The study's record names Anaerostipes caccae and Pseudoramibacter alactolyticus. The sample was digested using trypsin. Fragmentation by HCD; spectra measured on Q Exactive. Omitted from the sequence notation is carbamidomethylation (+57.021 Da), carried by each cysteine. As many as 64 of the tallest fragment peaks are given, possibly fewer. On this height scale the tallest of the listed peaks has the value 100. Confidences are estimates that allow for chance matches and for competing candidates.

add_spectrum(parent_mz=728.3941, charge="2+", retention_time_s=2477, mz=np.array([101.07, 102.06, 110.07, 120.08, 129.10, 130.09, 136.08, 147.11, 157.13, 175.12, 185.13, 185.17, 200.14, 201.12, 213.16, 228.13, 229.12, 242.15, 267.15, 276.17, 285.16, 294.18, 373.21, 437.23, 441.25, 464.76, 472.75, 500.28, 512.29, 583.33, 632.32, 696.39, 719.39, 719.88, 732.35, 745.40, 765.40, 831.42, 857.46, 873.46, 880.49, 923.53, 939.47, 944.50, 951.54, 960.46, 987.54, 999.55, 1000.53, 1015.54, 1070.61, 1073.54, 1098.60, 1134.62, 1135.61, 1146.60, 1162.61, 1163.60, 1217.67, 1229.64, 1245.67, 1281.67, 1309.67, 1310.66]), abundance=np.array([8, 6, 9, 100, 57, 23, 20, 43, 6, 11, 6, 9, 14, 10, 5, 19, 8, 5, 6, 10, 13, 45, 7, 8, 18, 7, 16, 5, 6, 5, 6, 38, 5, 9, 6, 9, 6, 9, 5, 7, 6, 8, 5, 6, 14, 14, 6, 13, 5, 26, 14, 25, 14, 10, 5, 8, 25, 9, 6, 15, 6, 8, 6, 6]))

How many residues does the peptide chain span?
Residue count: 12.

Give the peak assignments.
y1 +K = 147.11, y2 +F = 294.18, y3 +F = 441.25, y4 +A = 512.29, y5 +A = 583.33, b5 = 632.32, b6 +L = 745.40, b6++ = 373.21, b7 +Q = 873.46, b7++ = 437.23, b8 +A = 944.50, b8++ = 472.75, b9 +A = 1015.54, b10 +F = 1162.61, b11 +F = 1309.67, y1-H2O = 129.10, y1-NH3 = 130.09, y2-H2O = 276.17, y11-H2O = 1281.67, b9-CH4SO = 951.54, b10-CH4SO = 1098.60, b11-CH4SO = 1245.67, a9 = 987.54, parent-CH4SO++ = 696.39, parent-H2O++ = 719.39, parent-NH3++ = 719.88, LQ internal = 242.15, Q immonium = 101.07, F immonium = 120.08

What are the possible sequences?
RTNM[Oxidation]ILQAAFFK
How sure: 0.99

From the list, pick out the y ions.
y1, y2, y3, y4 and y5.